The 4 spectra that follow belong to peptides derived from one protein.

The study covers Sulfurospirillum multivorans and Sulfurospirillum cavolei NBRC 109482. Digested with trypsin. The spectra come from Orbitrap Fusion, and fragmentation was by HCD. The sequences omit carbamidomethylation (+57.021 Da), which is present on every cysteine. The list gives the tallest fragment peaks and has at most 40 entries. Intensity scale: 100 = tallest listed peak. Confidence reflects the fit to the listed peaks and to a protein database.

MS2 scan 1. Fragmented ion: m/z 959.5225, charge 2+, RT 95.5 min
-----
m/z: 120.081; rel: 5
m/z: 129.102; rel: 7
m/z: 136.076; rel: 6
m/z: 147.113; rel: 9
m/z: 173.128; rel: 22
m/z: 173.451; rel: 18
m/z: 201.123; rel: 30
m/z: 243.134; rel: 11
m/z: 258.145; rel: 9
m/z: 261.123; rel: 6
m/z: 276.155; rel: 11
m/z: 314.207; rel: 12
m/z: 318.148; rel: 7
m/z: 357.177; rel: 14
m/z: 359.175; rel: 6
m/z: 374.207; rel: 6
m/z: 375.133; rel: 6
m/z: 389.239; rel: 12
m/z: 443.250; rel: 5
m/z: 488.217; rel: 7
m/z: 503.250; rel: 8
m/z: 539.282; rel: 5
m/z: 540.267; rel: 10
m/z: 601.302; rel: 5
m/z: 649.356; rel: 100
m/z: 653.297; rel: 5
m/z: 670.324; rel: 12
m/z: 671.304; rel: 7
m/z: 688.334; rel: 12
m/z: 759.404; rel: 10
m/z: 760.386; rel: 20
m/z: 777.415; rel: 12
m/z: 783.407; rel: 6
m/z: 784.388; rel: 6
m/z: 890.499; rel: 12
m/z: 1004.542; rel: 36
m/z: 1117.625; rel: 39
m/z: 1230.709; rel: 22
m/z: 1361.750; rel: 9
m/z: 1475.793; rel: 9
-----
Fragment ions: 147.113: y1; 276.155: y2; 389.239: y3; 649.356: y5; 777.415: y6; 890.499: y7; 1004.542: y8; 1117.625: y9; 1230.709: y10; 1361.750: y11; 1475.793: y12; 201.123: b2; 314.207: b3; 443.250: b4; 688.334: b6; 129.102: y1-18; 258.145: y2-18; 759.404: y6-18; 760.386: y6-17; 539.282: b5-18; 540.267: b5-17; 670.324: b6-18; 671.304: b6-17; 783.407: b7-18; 784.388: b7-17; 173.128: a2; 243.134: internal-LE; 261.123: internal-PY; 357.177: internal-LEN; 359.175: internal-NML; 374.207: internal-PYL; 375.133: internal-ENM; 488.217: internal-LENM; 503.250: internal-PYLE; 136.076: Imm-Y
Interpretation: SILENMLLNIQPYLEK
Reliability: confident, 99%
Other candidates: nothing close

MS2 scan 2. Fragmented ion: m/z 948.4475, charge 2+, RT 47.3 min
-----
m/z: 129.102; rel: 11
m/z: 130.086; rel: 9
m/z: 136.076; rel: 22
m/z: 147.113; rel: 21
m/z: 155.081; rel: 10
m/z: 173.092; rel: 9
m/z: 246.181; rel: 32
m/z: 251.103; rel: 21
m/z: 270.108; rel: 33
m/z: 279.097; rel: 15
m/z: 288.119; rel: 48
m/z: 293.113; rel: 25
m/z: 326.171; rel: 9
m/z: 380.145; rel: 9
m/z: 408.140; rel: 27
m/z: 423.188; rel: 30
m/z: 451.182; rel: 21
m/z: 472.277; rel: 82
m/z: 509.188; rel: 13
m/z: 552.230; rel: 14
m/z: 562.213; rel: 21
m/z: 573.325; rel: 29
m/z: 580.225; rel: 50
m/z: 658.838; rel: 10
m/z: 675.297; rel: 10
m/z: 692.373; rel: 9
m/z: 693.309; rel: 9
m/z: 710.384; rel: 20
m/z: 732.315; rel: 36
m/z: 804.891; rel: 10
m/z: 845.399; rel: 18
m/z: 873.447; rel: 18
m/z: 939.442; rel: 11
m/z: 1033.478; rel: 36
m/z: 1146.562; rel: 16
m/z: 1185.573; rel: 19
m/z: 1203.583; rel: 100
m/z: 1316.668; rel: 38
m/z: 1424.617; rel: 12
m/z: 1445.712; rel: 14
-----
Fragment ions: 147.113: y1; 246.181: y2; 472.277: y4; 573.325: y5; 710.384: y6; 873.447: y7; 1033.478: y8; 1146.562: y9; 1203.583: y10; 1316.668: y11; 658.838: y11^2; 1445.712: y12; 804.891: y13^2; 173.092: b2; 288.119: b3; 451.182: b4; 580.225: b5; 693.309: b6; 1424.617: b12; 129.102: y1-18; 130.086: y1-17; 692.373: y6-18; 1185.573: y10-18; 155.081: b2-18; 270.108: b3-18; 562.213: b5-18; 675.297: b6-18; 732.315: b7-18; 845.399: b8-18; 423.188: a4; 552.230: a5; 939.442: precursor-18^2; 251.103: internal-DY-28; 279.097: internal-DY; 293.113: internal-YE; 326.171: internal-PEV; 380.145: internal-TDY; 408.140: internal-DYE; 509.188: internal-TDYE; 136.076: Imm-Y
Interpretation: ATDYEIGLCYHTPEVK
Reliability: confident, 99%
Other candidates: nothing close

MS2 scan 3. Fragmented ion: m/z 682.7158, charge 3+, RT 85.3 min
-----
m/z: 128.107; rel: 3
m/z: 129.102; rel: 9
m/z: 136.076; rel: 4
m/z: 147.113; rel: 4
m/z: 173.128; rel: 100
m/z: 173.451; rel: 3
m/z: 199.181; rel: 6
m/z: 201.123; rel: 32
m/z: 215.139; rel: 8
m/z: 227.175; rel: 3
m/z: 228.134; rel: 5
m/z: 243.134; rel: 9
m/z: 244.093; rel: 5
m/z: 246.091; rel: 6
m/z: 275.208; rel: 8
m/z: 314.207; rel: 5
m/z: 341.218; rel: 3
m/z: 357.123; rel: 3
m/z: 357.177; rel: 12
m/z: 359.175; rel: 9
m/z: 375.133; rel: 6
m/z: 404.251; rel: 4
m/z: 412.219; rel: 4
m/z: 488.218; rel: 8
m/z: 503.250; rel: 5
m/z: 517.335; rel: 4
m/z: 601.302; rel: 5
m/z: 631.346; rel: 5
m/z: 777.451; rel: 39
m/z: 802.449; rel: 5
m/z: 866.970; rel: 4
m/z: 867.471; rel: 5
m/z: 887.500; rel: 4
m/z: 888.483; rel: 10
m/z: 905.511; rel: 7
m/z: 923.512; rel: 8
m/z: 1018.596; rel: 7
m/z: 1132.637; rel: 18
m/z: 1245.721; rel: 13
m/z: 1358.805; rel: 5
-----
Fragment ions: 147.113: y1; 275.208: y2; 404.251: y3; 517.335: y4; 777.451: y6; 905.511: y7; 1018.596: y8; 1132.637: y9; 1245.721: y10; 1358.805: y11; 802.449: y13^2; 866.970: y14^2; 923.512: y15^2; 201.123: b2; 314.207: b3; 129.102: y1-18; 887.500: y7-18; 888.483: y7-17; 173.128: a2; 199.181: internal-IL-28; 215.139: internal-LE-28; 227.175: internal-IL; 228.134: internal-LN; 243.134: internal-LE; 244.093: internal-EN; 246.091: internal-NM; 341.218: internal-LLN; 357.123: internal-ENM-18; 357.177: internal-LEN; 359.175: internal-NML; 375.133: internal-ENM; 488.218: internal-LENM; 503.250: internal-PYLE; 631.346: internal-PYLEK; 136.076: Imm-Y; 867.471: y14^2 isotope
Interpretation: SILENMLLNIQPYLEKK
Reliability: confident, 99%
Other candidates: nothing close

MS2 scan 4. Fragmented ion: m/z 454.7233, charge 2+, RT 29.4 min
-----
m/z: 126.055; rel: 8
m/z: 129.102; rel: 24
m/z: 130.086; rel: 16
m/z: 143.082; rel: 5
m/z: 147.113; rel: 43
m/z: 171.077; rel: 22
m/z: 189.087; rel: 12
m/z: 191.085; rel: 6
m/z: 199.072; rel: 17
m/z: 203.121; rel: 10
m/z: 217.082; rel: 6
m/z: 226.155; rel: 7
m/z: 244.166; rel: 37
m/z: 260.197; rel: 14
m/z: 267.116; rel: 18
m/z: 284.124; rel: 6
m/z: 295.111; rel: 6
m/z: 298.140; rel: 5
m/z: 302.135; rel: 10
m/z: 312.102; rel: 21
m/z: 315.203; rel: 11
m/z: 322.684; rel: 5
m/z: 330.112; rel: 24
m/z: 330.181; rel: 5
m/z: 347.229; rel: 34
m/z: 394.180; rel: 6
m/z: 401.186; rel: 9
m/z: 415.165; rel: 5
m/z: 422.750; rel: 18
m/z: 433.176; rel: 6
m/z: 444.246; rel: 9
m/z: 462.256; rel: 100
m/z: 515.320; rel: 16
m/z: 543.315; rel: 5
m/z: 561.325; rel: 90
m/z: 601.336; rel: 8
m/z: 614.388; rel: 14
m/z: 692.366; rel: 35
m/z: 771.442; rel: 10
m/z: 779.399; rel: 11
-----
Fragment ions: 147.113: y1; 260.197: y2; 347.229: y3; 462.256: y4; 561.325: y5; 692.366: y6; 779.399: y7; 217.082: b2; 129.102: y1-18; 130.086: y1-17; 444.246: y4-18; 543.315: y5-18; 199.072: b2-18; 330.112: b3-18; 189.087: a2; 284.124: internal-VDS-18; 302.135: internal-VDS; 433.176: internal-SMVD
Interpretation: ESMVDSIK
Reliability: confident, 99%
Other candidates: nothing close
Likely interfering peptide: M(ox)FVTVAPK (2+, m/z 454.75): 244.166: y2; 295.111: b2; 315.203: y3; 394.180: b3; 515.320: y5; 614.388: y6

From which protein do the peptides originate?
Beta sliding clamp (dnaN, A0AA86AKS2, Sulfurospirillum multivorans).

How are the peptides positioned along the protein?
SILENMLLNIQPYLEK (8-23), SILENMLLNIQPYLEKK (8-24), ATDYEIGLCYHTPEVK (46-61), ESMVDSIK (256-263).

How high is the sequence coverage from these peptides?
12% of the sequence (41 out of 355 residues).